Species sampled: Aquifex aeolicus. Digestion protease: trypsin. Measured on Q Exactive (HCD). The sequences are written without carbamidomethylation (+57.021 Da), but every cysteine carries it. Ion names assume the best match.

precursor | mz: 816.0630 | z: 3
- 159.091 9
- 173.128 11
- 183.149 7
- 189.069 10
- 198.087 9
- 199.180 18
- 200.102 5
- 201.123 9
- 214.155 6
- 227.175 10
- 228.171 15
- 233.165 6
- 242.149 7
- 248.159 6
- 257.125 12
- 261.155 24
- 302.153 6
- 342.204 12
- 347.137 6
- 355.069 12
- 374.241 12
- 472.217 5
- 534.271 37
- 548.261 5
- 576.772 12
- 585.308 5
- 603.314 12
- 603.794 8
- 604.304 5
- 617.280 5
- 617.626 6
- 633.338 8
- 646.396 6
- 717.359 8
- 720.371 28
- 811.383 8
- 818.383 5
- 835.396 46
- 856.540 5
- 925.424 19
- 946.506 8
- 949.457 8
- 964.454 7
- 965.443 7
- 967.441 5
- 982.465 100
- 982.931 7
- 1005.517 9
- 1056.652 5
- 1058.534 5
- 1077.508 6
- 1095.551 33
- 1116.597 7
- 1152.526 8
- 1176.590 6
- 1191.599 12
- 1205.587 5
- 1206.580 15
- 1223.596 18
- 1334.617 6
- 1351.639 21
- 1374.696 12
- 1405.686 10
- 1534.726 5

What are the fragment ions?
mz,ion
261.155,y_2
374.241,y_3
534.271,y_4
633.338,y_5
720.371,y_6
835.396,y_7
982.465,y_8
1095.551,y_9
189.069,b_2
302.153,b_3
603.314,b_6
717.359,b_7
1152.526,b_11
1351.639,b_13
964.454,y_8-H2O
965.443,y_8-NH3
1205.587,y_10-H2O
1206.580,y_10-NH3
603.794,y_10-NH3(2+)
472.217,b_5-H2O
585.308,b_6-H2O
1077.508,b_10-H2O
1223.596,precursor(2+)
173.128,internal-IS-CO
200.102,internal-AQ
201.123,internal-IS
214.155,internal-QI-CO
242.149,internal-QI
257.125,internal-QGA
347.137,internal-SVC

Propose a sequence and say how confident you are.
* MGISTLNSYQGAQIFDSVCLNK (99%)

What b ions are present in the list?
b2, b3, b6, b7, b11 and b13.

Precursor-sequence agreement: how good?
The computed m/z is 816.0629; the error is therefore +0.1 ppm.

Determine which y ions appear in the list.
y2, y3, y4, y5, y6, y7, y8 and y9.